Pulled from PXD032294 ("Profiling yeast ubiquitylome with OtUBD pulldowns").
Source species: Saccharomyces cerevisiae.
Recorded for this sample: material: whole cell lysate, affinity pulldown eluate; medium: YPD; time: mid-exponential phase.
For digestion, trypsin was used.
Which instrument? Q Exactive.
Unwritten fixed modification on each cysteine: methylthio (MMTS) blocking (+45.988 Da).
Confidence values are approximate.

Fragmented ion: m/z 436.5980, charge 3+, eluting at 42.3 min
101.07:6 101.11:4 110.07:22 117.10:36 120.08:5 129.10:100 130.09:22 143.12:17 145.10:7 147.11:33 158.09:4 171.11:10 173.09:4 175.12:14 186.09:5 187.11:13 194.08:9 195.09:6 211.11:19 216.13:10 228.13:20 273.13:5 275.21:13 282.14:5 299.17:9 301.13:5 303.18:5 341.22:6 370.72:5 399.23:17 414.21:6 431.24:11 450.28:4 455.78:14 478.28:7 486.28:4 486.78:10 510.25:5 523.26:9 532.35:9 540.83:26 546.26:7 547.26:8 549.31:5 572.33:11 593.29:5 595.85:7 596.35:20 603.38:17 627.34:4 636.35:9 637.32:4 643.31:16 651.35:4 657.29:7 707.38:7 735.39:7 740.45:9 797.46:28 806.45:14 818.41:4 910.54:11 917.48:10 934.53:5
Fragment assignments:
m/z 147.11: y1 +K
m/z 275.21: y2 +K
m/z 603.38: y6
m/z 740.45: y7 +H
m/z 370.72: y7^2
m/z 797.46: y8 +G
m/z 399.23: y8^2
m/z 910.54: y9 +I
m/z 455.78: y9^2
m/z 540.83: y11^2 +GL
m/z 228.13: b2 +VQ
m/z 129.10: y1-H2O
m/z 130.09: y1-NH3
m/z 595.85: y12-H2O^2
m/z 596.35: y12-NH3^2
m/z 211.11: b2-NH3
m/z 917.48: b10-NH3
m/z 572.33: b12-H2O^2
m/z 143.12: int GL-CO
m/z 158.09: int QG-CO
m/z 171.11: int GL
m/z 186.09: int QG
m/z 195.09: int GH
m/z 299.17: int QGL
m/z 341.22: int GLIG
m/z 101.07: immonium Q
m/z 101.11: immonium K
m/z 110.07: immonium H
Top candidate: VQGLIGHASAVKK (99%)
Modifications: none
Precursor mass error: +0.0 ppm
Intensity explained: 62%
Protein match: Protein transport protein SEC23 (SEC23, P15303)
Protein positions: 414-426